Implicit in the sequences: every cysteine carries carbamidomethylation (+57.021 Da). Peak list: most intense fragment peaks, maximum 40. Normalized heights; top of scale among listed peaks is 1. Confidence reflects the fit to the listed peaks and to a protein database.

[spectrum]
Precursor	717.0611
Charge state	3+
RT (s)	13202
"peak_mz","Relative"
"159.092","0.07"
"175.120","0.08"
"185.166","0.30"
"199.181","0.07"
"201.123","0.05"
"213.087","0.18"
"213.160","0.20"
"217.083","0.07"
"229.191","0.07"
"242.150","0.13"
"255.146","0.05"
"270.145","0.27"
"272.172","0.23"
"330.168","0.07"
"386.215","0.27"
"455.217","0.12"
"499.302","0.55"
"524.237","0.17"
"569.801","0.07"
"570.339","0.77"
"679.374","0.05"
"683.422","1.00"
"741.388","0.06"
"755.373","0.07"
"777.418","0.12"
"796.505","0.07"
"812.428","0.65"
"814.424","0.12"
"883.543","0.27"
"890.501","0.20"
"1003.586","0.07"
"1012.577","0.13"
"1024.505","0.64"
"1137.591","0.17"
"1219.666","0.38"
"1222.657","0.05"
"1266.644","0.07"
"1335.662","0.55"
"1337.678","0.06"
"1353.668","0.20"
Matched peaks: y(1) at 175.120; internal VL-CO at 185.166; internal LS at 201.123; internal PD at 213.087; internal VL at 213.160; internal ES at 217.083; a(3) at 242.150; y(2)-NH3 at 255.146; b(3) at 270.145; y(2) at 272.172; internal IES at 330.168; y(3) at 386.215; internal PDIE at 455.217; y(4) at 499.302; y(5) at 570.339; y(19)³⁺ at 679.374; y(6) at 683.422; b(7) at 741.388; y(7) at 796.505; b(8) at 812.428; y(8) at 883.543; y(9) at 1012.577; b(10) at 1024.505; b(11) at 1137.591; b(12) at 1266.644; b(13)-H2O at 1335.662; b(13) at 1353.668
Peptide matches: {"[Acetyl]-AGVLSRDAPDIESILALNPR": 0.99}
Modifications: acetylation on the N-terminus
Molecular formula: C93H157N27O31
Monoisotopic mass: 2148.1539 Da
Precursor mass error: +3.5 ppm
Intensity explained: 83%
Backbone bonds with an ion: 14 of 19
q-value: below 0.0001
From protein: Dihydropyrimidine dehydrogenase [NADP(+)] (Dpyd, Q8CHR6)
Residues: 2-21
Protein's organism: Mus musculus
Neutral mass: 2148.161 Da

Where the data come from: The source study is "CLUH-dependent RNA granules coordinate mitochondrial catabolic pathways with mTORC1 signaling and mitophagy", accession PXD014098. Origin (species): Mus musculus. Conditions of this sample: material: primary hepatocytes; genotype: liver-specific Cluh knockout. enzyme=trypsin. Instrument used: Q Exactive. Fragmentation used: HCD.